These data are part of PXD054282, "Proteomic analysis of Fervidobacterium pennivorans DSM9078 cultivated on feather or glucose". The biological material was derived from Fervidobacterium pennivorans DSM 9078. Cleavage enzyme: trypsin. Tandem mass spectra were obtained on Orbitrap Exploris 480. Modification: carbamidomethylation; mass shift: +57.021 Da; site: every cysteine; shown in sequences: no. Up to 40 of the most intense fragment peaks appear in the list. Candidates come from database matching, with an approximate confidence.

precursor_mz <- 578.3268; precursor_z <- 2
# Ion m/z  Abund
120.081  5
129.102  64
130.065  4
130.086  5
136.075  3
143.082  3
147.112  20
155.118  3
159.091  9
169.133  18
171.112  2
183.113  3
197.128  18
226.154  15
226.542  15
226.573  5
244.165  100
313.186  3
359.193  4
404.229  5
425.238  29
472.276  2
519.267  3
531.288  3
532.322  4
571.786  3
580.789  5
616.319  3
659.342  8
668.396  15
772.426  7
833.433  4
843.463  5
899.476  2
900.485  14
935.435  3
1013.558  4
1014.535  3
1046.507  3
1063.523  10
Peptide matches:
* AALGAIQNRLE (90%)
Chemical formula: C49H86N16O16 | Calculated mass: 1154.6408 Da | Precursor error: -1.5 ppm | Share of listed intensity explained: 11% | Cleavages seen: 6 of 10 | Species: Fervidobacterium pennivorans | Precursor neutral mass: 1154.639 Da | Peptide ends: one end was not made by the enzyme
Peak annotations:
  900.485 y8
  659.342 y5
  772.426 y6
  843.463 y7
  1013.558 y9
  531.288 y4
  143.082 b2
  313.186 b4